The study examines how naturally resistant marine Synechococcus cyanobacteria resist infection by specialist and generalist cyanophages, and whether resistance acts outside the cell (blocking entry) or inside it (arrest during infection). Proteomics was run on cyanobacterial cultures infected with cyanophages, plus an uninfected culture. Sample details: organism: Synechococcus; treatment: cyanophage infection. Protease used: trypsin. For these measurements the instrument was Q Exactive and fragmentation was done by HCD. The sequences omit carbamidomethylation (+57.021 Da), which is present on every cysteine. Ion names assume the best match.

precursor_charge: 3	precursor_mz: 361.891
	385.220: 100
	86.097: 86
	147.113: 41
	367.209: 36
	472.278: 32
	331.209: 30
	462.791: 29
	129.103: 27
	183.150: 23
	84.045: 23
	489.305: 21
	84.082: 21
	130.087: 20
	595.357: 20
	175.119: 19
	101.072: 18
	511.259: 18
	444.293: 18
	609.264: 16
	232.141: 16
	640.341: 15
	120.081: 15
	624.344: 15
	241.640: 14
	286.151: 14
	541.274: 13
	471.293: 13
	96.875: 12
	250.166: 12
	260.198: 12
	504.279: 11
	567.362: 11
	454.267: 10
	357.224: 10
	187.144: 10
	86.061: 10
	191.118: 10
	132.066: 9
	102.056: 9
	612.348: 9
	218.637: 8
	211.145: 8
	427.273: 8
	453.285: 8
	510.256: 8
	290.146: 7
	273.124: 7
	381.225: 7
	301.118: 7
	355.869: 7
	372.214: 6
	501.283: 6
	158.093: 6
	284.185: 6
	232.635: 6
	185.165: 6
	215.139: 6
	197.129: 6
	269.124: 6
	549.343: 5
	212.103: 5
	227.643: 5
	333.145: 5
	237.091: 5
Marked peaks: y1 +K (147.11); y2 +L (260.20); y4 +QT (489.31); b2 +ER (286.15); b3 +V (385.22); b4++ +P (241.64); b5 +L (595.36); y1-H2O (129.10); y1-NH3 (130.09); y4-H2O (471.29); y4-NH3 (472.28); b2-NH3 (269.12); b3-H2O (367.21); b4-H2O++ (232.64); a1 (102.06); a3 (357.22); a5 (567.36); int PL-CO (183.15); int TL-CO (187.14); int VP (197.13); int PL (211.15); int TL (215.14); imm. E-H2O (84.05); imm. K-NH3 (84.08); imm. L/I (86.10); imm. Q (101.07)
Best hit: ERVPLQTLK
Posterior probability: 99%
Mods: none | Molecular formula: C48H86N14O14 | Calculated monoisotopic mass: 1082.6448 Da | Share of listed intensity explained: 59% | Cleavages seen: 6 of 8 | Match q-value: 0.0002 | Precursor neutral mass: 1082.651 Da